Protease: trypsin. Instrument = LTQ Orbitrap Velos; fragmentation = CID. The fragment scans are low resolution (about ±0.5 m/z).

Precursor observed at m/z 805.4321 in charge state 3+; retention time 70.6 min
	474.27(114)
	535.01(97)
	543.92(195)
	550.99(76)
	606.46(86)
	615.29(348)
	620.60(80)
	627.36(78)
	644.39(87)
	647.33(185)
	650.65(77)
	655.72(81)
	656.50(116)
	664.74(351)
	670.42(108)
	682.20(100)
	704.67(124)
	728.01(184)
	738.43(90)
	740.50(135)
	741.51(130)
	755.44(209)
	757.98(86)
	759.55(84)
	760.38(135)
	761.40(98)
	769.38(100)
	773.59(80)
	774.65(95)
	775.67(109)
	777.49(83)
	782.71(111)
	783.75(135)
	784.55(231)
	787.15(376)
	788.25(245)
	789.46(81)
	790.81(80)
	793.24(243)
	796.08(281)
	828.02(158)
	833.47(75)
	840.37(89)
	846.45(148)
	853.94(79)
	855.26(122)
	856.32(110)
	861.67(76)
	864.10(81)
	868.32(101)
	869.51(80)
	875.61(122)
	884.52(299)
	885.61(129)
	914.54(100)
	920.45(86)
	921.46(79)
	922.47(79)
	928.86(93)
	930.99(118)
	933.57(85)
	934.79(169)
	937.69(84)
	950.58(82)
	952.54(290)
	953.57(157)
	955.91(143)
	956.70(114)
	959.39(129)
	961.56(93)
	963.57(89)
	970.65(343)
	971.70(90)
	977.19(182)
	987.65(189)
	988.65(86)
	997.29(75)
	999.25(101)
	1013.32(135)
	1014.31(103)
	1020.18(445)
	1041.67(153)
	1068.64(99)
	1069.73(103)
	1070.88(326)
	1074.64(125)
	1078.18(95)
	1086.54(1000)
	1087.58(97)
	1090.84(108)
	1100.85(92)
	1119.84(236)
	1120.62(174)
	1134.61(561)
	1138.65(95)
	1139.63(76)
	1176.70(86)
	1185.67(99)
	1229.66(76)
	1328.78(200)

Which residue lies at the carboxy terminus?
That is lysine (K).

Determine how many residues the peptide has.
Residues: 22.

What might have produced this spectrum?
- RGIANVATGFLEVPQTIGQEWK, probability 0.99

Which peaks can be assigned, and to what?
550.99 is b11^2, 615.29 is b12^2, 647.33 is y5, 664.74 is b13^2, 760.38 is y6, 777.49 is b15^2, 828.02 is b16^2, 840.37 is b9, 861.67 is y7, 884.52 is b17^2, 977.19 is b19^2, 987.65 is b10, 988.65 is b10+i, 1041.67 is b20^2, 1086.54 is y9, 1087.58 is y9+i, 1134.61 is b21^2, 1185.67 is y10, 1229.66 is b12, 1328.78 is b13